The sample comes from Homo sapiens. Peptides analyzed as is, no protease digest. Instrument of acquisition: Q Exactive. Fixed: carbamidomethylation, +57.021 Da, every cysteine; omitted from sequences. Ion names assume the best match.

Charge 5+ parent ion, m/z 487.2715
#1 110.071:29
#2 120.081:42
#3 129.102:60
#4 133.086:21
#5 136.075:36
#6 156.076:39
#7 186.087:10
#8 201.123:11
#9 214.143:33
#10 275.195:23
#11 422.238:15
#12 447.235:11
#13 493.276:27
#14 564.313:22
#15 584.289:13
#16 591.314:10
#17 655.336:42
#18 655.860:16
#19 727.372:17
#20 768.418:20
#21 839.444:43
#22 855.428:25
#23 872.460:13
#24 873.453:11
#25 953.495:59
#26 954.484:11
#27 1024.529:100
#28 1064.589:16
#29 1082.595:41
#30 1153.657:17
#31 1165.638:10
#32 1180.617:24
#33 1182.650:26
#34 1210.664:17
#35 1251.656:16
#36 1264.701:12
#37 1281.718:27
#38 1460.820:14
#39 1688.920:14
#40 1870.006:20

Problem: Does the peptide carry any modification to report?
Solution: No, none to report.

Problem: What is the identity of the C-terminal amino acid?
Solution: H, histidine.

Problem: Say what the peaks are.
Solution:
H immonium	110.07
Y immonium	136.08
y1	156.08
int(AN)	186.09
b4	422.24
y3	447.24
b5	493.28
b6	564.31
y4	584.29
y5	655.34
b7	727.37
y6	768.42
y7	839.44
b8	855.43
y8	953.50
y9	1024.53
b10-18	1064.59
b10	1082.60
y11	1180.62
y12	1251.66
y16-17	1688.92

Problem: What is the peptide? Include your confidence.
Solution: PPVQAAYQKVVAGVANALAHKYH (99%)

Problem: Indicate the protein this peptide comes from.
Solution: Hemoglobin subunit beta (HBB, P68871), residues 125 to 147.

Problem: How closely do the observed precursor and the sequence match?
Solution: Calculation gives m/z 487.2698, hence an error of +3.6 ppm.

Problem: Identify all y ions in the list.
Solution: y1, y3, y4, y5, y6, y7, y8, y9, y11 and y12.